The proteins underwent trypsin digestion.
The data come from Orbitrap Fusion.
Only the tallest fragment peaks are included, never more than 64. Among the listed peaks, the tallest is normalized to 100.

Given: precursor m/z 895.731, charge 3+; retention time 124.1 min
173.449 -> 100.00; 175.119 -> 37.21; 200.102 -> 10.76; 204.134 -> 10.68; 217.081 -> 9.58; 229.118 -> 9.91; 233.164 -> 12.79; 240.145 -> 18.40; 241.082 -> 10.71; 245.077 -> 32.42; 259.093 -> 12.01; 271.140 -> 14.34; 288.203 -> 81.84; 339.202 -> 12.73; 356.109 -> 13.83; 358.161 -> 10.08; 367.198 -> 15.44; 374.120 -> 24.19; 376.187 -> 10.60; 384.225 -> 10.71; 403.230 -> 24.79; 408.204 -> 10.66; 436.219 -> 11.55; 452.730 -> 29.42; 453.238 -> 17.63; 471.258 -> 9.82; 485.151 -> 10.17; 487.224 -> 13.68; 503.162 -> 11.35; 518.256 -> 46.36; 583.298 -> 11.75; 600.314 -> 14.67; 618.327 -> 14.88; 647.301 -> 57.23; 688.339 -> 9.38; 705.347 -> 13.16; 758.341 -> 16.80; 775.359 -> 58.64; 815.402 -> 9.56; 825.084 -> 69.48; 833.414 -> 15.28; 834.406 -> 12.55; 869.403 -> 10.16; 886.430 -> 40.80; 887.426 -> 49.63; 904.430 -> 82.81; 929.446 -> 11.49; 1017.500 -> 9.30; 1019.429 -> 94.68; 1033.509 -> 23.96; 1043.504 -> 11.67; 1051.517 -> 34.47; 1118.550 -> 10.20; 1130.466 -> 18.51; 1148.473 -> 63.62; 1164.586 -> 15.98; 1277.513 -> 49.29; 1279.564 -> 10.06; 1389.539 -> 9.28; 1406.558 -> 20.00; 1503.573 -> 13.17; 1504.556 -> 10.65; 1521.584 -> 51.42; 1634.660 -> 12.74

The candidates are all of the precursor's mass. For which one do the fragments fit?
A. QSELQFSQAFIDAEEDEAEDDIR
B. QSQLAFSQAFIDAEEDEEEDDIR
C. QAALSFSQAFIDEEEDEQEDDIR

C; QAALSFSQAFIDEEEDEQEDDIR.

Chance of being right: 0.99
Annotation:
175.12: y1
288.20: y2
403.23: y3
518.26: y4
647.30: y5
775.36: y6
1019.43: y8
1148.47: y9
1277.51: y10
1406.56: y11
1521.58: y12
1634.66: y13
200.10: b2
271.14: b3
384.23: b4
471.26: b5
618.33: b6
833.41: b8
1051.52: b10
758.34: y6-NH3
1130.47: y9-H2O
1389.54: y11-NH3
1503.57: y12-H2O
1504.56: y12-NH3
367.20: b4-NH3
600.31: b6-H2O
688.34: b7-NH3
815.40: b8-H2O
887.43: b9-NH3
1033.51: b10-H2O
217.08: int DE-CO
229.12: int ID
241.08: int EE-H2O
245.08: int DE
259.09: int EE
356.11: int DEE-H2O
358.16: int IDE
374.12: int DEE
376.19: int FID
503.16: int DEEE